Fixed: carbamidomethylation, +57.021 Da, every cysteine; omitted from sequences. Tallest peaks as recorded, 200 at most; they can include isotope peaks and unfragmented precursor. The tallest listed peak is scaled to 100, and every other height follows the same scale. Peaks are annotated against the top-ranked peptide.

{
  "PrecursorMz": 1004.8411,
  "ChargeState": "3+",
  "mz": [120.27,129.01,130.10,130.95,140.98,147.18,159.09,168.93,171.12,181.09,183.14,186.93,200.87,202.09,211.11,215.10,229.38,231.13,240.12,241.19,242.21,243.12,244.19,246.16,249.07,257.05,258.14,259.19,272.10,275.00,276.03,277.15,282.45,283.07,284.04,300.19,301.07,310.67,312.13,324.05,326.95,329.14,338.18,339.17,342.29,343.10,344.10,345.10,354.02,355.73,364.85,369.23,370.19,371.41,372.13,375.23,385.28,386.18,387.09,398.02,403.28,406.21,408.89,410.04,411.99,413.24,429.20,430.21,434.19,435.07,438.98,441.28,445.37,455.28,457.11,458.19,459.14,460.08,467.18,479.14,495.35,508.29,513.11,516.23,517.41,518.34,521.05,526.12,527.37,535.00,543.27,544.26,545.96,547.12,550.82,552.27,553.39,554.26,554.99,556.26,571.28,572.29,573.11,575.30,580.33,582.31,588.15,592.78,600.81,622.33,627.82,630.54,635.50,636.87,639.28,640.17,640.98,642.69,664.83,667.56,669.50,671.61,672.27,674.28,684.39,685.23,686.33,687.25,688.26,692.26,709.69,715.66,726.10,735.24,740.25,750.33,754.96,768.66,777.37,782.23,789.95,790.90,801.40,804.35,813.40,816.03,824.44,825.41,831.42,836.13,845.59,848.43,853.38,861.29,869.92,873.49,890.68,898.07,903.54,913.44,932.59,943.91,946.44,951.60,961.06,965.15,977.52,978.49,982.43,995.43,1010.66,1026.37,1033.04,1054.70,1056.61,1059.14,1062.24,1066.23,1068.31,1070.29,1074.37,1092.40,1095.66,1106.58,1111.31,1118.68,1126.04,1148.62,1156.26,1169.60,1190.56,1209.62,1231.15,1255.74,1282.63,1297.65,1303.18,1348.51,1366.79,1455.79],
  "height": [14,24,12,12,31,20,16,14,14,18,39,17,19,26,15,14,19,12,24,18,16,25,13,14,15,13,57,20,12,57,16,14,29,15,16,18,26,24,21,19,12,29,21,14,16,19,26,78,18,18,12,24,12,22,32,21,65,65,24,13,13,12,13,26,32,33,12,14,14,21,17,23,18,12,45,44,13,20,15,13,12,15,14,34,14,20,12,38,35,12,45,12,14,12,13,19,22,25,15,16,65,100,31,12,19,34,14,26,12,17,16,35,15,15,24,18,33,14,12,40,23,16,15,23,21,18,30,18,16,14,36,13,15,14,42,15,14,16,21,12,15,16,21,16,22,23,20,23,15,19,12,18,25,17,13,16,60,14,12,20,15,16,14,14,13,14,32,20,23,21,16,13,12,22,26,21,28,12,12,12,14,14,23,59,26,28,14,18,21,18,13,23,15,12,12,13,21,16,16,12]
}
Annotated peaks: y1 (147.18); b2-H2O (211.11); y2 (275.00); b3 (344.10); y3-H2O (385.28); y3 (403.28); y4 (516.23); y4 isotope (517.41); b5 (571.28); b6 (684.39); y7-NH3 (873.49); y7 (890.68); y8 (977.52); y8 isotope (978.49); b19++ (1062.24); y18++ (1066.23); y9 (1106.58)
Plausible peptides: {"LDDNLLPTEEDPALQELESNFLIQQK": "very likely, 90%"}
Theoretical neutral mass: 3011.4975 Da; Precursor mass error: +1.3 ppm; Matched intensity: 13%; Bond coverage: 11 of 25; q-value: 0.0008; Observed mass: 3011.501 Da

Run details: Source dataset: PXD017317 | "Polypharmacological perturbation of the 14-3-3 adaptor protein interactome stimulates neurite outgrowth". The sample was obtained from Rattus norvegicus. Sample details: material: cortical neuron lysate; time: 7 days in vitro; extract: GST-14-3-3 epsilon pull-down. Digestion protease: trypsin. Instrument for these spectra: Orbitrap Fusion. The fragment scans are low resolution (about ±0.5 m/z).